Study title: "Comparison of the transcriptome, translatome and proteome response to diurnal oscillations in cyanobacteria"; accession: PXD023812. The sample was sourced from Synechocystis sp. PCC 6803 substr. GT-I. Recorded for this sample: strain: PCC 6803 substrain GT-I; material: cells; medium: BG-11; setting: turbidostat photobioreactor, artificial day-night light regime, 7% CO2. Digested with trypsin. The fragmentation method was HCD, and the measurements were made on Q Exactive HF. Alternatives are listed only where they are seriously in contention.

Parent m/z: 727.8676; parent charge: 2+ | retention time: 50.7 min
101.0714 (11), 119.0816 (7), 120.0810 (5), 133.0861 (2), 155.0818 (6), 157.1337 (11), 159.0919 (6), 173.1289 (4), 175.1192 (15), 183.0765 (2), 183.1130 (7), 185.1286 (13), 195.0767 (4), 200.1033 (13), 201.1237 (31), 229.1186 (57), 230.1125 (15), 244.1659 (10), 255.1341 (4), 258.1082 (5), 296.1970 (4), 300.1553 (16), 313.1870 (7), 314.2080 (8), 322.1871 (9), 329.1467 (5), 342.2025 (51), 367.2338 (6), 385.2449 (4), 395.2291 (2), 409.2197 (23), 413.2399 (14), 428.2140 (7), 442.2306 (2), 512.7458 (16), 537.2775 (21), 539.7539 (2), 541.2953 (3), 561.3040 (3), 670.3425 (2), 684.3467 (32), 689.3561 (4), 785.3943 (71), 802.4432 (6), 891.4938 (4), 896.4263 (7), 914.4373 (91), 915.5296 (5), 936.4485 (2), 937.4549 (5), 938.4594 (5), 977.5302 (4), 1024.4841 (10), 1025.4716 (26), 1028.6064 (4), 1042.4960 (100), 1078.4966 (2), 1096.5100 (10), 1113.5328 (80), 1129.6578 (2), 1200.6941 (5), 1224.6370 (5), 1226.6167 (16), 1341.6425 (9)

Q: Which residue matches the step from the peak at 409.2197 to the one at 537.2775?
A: Between the peaks lies a gap of 128.0578, matching glutamine (Q), for which the residue mass is 128.0586.

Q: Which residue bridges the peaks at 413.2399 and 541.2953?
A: The distance between the peaks is 128.0554, which fits the residue mass of glutamine (Q), 128.0586.

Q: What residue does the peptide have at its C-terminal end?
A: Arginine, symbol R.

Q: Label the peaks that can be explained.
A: 101.0714: Q immonium, 120.0810: F immonium, 157.1337: LA-CO internal, 175.1192: y1, 185.1286: LA internal, 200.1033: AQ internal, 201.1237: a2, 229.1186: b2, 230.1125: QE-CO internal, 258.1082: QE internal, 300.1553: DLA internal, 313.1870: LAQ internal, 314.2080: a3, 322.1871: y2, 329.1467: AQE internal, 342.2025: b3, 385.2449: a4, 395.2291: b4-H2O, 409.2197: y3, 413.2399: b4, 428.2140: DLAQ internal, 442.2306: LAQE internal, 512.7458: y8-H2O^2, 537.2775: y4, 541.2953: b5, 670.3425: b6, 684.3467: y5, 785.3943: y6, 896.4263: y7-H2O, 914.4373: y7, 1024.4841: y8-H2O, 1025.4716: y8-NH3, 1042.4960: y8, 1096.5100: y9-NH3, 1113.5328: y9, 1226.6167: y10, 1341.6425: y11

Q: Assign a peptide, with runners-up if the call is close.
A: LDLAQETFQSFR, probability 99%

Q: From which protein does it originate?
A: Probable succinate-semialdehyde dehydrogenase [NADP(+)] (gabD, Q55585), residues 29 to 40.